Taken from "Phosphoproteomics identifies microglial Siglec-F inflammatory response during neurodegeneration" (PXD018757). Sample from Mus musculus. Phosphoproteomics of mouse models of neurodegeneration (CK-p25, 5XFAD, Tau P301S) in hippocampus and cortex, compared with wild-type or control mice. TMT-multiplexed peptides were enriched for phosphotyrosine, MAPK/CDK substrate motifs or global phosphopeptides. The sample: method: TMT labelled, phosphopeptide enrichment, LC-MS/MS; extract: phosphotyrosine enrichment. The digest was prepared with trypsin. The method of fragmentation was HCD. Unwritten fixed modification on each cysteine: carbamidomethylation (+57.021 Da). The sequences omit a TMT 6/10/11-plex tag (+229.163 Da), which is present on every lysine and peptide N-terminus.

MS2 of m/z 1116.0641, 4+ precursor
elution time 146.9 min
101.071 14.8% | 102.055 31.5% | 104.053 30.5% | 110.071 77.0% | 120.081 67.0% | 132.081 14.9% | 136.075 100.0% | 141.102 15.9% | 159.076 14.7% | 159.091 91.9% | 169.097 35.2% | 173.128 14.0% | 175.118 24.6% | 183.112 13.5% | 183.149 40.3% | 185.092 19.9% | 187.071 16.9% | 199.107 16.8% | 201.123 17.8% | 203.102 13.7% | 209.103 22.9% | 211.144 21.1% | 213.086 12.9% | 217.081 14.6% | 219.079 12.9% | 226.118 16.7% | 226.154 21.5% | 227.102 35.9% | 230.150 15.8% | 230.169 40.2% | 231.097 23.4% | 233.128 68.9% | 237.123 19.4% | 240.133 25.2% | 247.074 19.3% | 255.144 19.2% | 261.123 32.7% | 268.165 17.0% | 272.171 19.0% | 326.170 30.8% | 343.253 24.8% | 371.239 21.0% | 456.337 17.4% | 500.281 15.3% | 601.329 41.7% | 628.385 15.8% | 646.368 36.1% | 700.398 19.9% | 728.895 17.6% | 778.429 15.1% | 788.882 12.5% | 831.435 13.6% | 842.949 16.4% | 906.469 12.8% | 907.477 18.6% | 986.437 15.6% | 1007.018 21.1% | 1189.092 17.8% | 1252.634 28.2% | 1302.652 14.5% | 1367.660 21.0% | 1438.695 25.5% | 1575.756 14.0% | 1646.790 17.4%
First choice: ILGDY(ph)DIKVEQAEFSELNLVAHADGTYAVDMQVLR
Chance of being right: 0.90
Monoisotopic mass: 4460.2381 Da
Matched intensity: 41%
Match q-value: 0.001
Protein: Synapsin-2 (Syn2, Q64332)
Position in protein: 136-170
Species: Mus musculus
Fragment assignments:
101.071 14.8% = immonium Q | 102.055 31.5% = immonium E | 104.053 30.5% = immonium M | 110.071 77.0% = immonium H | 120.081 67.0% = immonium F | 132.081 14.9% = ? | 136.075 100.0% = immonium Y | 141.102 15.9% = ? | 159.076 14.7% = ? | 159.091 91.9% = ? | 169.097 35.2% = ? | 173.128 14.0% = ? | 175.118 24.6% = y1+ | 183.112 13.5% = ? | 183.149 40.3% = ? | 185.092 19.9% = ? | 187.071 16.9% = ? | 199.107 16.8% = ? | 201.123 17.8% = ? | 203.102 13.7% = ? | 209.103 22.9% = ? | 211.144 21.1% = ? | 213.086 12.9% = ? | 217.081 14.6% = ? | 219.079 12.9% = ? | 226.118 16.7% = ? | 226.154 21.5% = ? | 227.102 35.9% = ? | 230.150 15.8% = ? | 230.169 40.2% = intact tag | 231.097 23.4% = ? | 233.128 68.9% = ? | 237.123 19.4% = ? | 240.133 25.2% = ? | 247.074 19.3% = ? | 255.144 19.2% = ? | 261.123 32.7% = ? | 268.165 17.0% = ? | 272.171 19.0% = ? | 326.170 30.8% = ? | 343.253 24.8% = b1+ | 371.239 21.0% = ? | 456.337 17.4% = b2+ | 500.281 15.3% = ? | 601.329 41.7% = ? | 628.385 15.8% = b4+ | 646.368 36.1% = y5+ | 700.398 19.9% = ? | 728.895 17.6% = b8++ | 778.429 15.1% = b9++ | 788.882 12.5% = ? | 831.435 13.6% = ? | 842.949 16.4% = b10++ | 906.469 12.8% = ? | 907.477 18.6% = ? | 986.437 15.6% = b6+ | 1007.018 21.1% = b13++ | 1189.092 17.8% = ? | 1252.634 28.2% = y11+ | 1302.652 14.5% = ? | 1367.660 21.0% = y12+ | 1438.695 25.5% = y13+ | 1575.756 14.0% = y14+ | 1646.790 17.4% = y15+